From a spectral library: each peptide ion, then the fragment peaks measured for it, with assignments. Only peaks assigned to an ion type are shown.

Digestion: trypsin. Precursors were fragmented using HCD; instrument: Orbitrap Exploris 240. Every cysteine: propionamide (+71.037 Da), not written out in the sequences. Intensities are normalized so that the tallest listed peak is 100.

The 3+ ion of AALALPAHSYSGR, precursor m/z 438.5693
874.42 -- 100 = y(8)
353.67 -- 68 = y(6)²⁺
157.13 -- 59 = AL-CO internal
569.27 -- 57 = y(5)
185.13 -- 54 = AL internal
494.25 -- 43 = y(9)²⁺
143.08 -- 36 = b(2)
706.33 -- 34 = y(6)
256.17 -- 32 = b(3)
529.77 -- 26 = y(10)²⁺
428.71 -- 25 = y(8)-H2O²⁺
175.12 -- 22 = y(1)
777.37 -- 19 = y(7)
389.19 -- 19 = y(7)²⁺
482.23 -- 14 = y(4)
586.31 -- 13 = y(11)²⁺
745.43 -- 12 = b(8)
211.14 -- 11 = LP internal
Reliability: 99%

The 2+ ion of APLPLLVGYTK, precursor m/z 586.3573
169.10 -- 100 = b(2)
890.53 -- 84 = y(8)
141.10 -- 63 = a(2)
136.08 -- 45 = immonium Y
183.15 -- 44 = PL-CO internal
129.10 -- 36 = y(1)-H2O
211.14 -- 29 = PL internal
680.40 -- 25 = y(6)
147.11 -- 23 = y(1)
445.77 -- 20 = y(8)²⁺
567.32 -- 20 = y(5)
468.24 -- 19 = y(4)
282.18 -- 17 = b(3)
324.23 -- 15 = LPL internal
130.09 -- 13 = y(1)-NH3
1003.62 -- 11 = y(9)
248.16 -- 10 = y(2)
793.48 -- 10 = y(7)
Reliability: 99%